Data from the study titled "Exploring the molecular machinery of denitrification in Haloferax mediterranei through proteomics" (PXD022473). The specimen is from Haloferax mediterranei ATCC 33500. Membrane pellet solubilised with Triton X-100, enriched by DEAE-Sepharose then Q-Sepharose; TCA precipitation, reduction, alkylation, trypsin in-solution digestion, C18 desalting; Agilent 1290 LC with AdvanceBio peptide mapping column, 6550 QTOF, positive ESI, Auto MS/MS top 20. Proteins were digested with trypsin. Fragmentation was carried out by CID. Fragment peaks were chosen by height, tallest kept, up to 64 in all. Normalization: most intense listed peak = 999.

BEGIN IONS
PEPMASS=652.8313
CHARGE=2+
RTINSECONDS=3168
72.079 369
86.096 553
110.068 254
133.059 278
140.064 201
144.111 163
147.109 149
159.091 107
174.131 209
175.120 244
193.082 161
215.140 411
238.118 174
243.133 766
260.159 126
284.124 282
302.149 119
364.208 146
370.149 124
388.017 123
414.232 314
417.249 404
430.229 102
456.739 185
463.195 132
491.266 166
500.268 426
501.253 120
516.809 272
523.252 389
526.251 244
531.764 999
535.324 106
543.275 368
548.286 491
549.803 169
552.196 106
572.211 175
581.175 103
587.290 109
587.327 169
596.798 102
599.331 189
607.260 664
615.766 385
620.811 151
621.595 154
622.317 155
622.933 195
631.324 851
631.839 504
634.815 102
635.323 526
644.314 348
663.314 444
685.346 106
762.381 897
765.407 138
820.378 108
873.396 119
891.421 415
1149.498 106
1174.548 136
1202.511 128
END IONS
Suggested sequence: LEK[+43.0058]EVDMLER
Estimated probability: 0.90
Modifications: carbamylation on K3; Calculated monoisotopic mass: 1303.6442 Da; Matched intensity: 46%; Bond coverage: 8 of 9; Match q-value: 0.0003; Protein match: Transcriptional regulator (HFX_1141, I3R3P7); Residues: 5-14; Precursor neutral mass: 1303.648 Da; Residues the ladder does not order: L1-E2
Fragment annotation:
175.120	y_1
417.249	y_3
548.286	y_4
663.314	y_5
762.381	y_6
891.421	y_7
531.764	y_8 2+
243.133	b_2
414.232	b_3
543.275	b_4
501.253	b_8 2+
523.252	y_8-NH3 2+
1174.548	y_9-NH3
587.290	y_9-H2O 2+
526.251	b_4-NH3
215.140	a_2
644.314	prec-NH3 2+
72.079	immonium V
86.096	immonium L/I